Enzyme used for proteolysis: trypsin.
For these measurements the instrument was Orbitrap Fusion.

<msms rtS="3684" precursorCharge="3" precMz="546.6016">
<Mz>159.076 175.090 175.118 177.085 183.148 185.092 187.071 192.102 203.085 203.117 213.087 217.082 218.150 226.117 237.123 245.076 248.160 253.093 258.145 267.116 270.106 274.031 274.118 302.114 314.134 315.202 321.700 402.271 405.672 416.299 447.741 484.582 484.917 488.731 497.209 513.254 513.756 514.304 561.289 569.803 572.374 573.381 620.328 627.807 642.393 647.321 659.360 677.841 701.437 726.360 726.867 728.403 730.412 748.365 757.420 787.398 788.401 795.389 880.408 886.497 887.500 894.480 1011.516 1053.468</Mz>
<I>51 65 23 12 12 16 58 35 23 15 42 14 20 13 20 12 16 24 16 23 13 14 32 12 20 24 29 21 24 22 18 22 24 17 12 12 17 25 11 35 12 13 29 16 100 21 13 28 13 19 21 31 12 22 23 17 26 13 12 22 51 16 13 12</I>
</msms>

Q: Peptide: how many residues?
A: Residue count: 14.

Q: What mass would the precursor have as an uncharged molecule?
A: In daltons, 1636.783, from (m/z − 1.00728) × 3.

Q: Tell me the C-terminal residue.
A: K, that is, lysine.

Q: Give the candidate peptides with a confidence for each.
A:
- ADPDTPFHDPELRK (prob. 0.99)

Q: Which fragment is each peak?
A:
416.299,y3
642.393,y5
321.700,y5²⁺
757.420,y6
894.480,y7
447.741,y7²⁺
569.803,y9²⁺
620.328,y10²⁺
677.841,y11²⁺
726.360,y12²⁺
484.582,y12³⁺
187.071,b2
561.289,y9-NH3²⁺
159.076,a2
314.134,int. PDT
484.917,y12³⁺ isotope
726.867,y12²⁺ isotope